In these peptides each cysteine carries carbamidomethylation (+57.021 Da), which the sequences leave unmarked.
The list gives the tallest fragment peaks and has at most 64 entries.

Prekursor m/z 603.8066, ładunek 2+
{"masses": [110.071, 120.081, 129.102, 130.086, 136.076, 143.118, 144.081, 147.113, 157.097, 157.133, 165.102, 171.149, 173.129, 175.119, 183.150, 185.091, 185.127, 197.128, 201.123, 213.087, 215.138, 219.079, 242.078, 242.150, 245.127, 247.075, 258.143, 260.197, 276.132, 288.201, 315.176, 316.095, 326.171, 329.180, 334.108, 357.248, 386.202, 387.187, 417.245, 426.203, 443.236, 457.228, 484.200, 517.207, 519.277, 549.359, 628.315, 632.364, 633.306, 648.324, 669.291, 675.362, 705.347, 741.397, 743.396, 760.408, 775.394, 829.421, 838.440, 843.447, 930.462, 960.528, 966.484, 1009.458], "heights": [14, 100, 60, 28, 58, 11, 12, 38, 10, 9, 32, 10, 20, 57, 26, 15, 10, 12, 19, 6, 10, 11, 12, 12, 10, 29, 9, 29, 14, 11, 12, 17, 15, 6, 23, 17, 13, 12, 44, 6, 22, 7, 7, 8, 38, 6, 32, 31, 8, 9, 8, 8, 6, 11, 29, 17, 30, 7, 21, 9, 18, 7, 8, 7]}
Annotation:
129.10  y1-H2O
519.28  y5
147.11  y1
632.36  y6
260.20  y2
247.08  b2
743.40  y7-NH3
130.09  y1-NH3
334.11  b3
316.10  b3-H2O
760.41  y7
386.20  internal-QIGS
219.08  a2
258.14  internal-IGS
960.53  y9
329.18  internal-SIQ
Leading candidate: MDSIQIGSDLK (very high)
Monoisotopic mass: 1205.5962 Da
Share of listed intensity explained: 32%
Bond coverage: 7 of 10
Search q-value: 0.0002
Organism: Apis mellifera
Observed mass: 1205.599 Da

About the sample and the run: Sample species: Apis mellifera. Digestion was done with trypsin. Measurements were performed with Q Exactive as the instrument.